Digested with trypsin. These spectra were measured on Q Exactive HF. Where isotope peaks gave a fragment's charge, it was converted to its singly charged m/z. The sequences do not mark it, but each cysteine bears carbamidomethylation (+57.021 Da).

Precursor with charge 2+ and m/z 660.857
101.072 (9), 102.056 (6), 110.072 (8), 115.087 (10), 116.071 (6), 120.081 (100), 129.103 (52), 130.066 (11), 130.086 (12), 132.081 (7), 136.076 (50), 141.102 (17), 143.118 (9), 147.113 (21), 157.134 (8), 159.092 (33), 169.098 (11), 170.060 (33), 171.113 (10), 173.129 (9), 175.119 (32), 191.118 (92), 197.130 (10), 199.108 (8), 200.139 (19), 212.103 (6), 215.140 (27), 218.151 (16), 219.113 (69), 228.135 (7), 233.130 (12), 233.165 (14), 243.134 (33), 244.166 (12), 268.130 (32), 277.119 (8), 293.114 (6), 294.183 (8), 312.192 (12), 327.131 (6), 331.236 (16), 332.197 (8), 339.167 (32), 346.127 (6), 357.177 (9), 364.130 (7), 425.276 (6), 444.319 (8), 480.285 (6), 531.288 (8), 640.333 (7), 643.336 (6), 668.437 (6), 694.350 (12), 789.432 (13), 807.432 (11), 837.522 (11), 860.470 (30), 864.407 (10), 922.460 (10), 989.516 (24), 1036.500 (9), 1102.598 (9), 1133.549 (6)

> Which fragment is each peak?
147.113 -> y1; 218.151 -> y2; 331.236 -> y3; 444.319 -> y4; 789.432 -> y7; 860.470 -> y8; 989.516 -> y9; 1102.598 -> y10; 219.113 -> b2; 332.197 -> b3; 129.103 -> y1-H2O; 130.086 -> y1-NH3; 200.139 -> y2-H2O; 191.118 -> a2; 346.127 -> SEE internal; 102.056 -> Imm-E; 120.081 -> Imm-F

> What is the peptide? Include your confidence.
  AFIEASEEILAK, 99%

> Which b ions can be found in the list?
b2 and b3.

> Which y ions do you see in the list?
y1, y2, y3, y4, y7, y8, y9 and y10.

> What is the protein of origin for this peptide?
Methylthioribose-1-phosphate isomerase (MRI1, A0A8S9A081), residues 129 to 140.

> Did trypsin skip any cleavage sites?
Zero missed sites.